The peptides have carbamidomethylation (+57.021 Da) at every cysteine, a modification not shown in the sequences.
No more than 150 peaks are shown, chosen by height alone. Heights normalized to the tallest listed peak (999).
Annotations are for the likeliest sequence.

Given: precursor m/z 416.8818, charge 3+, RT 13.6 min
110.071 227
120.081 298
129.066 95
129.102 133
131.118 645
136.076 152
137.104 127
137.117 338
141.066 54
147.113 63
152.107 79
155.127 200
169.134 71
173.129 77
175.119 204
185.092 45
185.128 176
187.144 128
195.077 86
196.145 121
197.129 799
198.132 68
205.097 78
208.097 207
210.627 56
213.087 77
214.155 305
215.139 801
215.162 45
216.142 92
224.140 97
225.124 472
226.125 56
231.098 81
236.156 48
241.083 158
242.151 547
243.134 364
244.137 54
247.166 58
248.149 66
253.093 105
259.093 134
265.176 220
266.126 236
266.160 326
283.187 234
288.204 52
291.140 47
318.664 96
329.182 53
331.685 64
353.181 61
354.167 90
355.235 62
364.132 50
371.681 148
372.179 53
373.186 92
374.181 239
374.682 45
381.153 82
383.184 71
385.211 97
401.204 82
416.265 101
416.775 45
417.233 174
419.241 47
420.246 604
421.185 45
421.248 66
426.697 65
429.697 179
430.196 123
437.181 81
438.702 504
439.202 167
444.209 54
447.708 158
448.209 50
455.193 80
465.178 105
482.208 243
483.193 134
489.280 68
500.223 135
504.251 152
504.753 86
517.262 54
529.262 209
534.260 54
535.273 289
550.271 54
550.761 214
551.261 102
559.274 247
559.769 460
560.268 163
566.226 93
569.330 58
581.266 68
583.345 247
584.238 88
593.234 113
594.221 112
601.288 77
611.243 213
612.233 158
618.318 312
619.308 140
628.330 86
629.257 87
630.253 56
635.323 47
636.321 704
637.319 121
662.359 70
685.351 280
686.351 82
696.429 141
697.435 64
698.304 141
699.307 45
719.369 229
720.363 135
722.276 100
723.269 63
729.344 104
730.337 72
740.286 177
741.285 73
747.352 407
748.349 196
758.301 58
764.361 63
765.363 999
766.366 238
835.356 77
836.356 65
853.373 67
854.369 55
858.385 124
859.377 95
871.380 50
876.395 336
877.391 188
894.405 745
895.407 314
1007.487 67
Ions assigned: 110.07 is imm H | 137.12 is y1-H2O | 155.13 is y1 | 210.63 is y3²⁺ | 213.09 is int(ET-H2O) | 214.16 is a2 | 215.14 is int(LE-CO) | 216.14 is int(LE-CO) iso1 | 224.14 is b2-H2O | 225.12 is b2-NH3 | 226.13 is b2-NH3 iso1 | 231.10 is int(ET) | 241.08 is int(EE-H2O) | 242.15 is b2 | 243.13 is int(LE) | 244.14 is int(LE) iso1 | 253.09 is int(DH) | 259.09 is int(EE) | 265.18 is y2-H2O | 266.13 is int(HQ) | 266.16 is y2-NH3 | 283.19 is y2 | 318.66 is y5²⁺ | 354.17 is int(LEE-H2O) | 355.24 is b3 | 372.18 is int(LEE) | 374.18 is y6-H2O²⁺ | 374.68 is y6-H2O²⁺ iso1 | 381.15 is int(DHQ) | 383.18 is y6²⁺ | 420.25 is y3 | 421.25 is y3 iso1 | 438.70 is y7-H2O²⁺ | 439.20 is y7-H2O²⁺ iso1 | 447.71 is y7²⁺ | 448.21 is y7²⁺ iso1 | 504.25 is y8²⁺ | 504.75 is y8²⁺ iso1 | 517.26 is y4-H2O | 535.27 is y4 | 559.27 is y9-H2O²⁺ | 559.77 is y9-NH3²⁺ | 560.27 is y9-NH3²⁺ iso1 | 636.32 is y5 | 637.32 is y5 iso1 | 747.35 is y6-H2O | 765.36 is y6 | 766.37 is y6 iso1 | 876.40 is y7-H2O | 877.39 is y7-H2O iso1 | 894.41 is y7 | 895.41 is y7 iso1 | 1007.49 is y8
Candidate: LQLEETDHQK[Label:13C(6)15N(2)]
Est. probability: 0.99
Elemental formula: C46[13C]6H85N13[15N]2O20
Error: -0.1 ppm
Explained intensity: 53%
Bond coverage: 8 of 9
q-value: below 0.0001
Protein match: Plectin (PLEC, Q15149)
Taxon: Homo sapiens
Order not shown by the fragments: L1-Q2

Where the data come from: Species sampled: Homo sapiens. Cleaved with trypsin. The peptide ions were fragmented by HCD; the mass spectrometer was Orbitrap Fusion Lumos.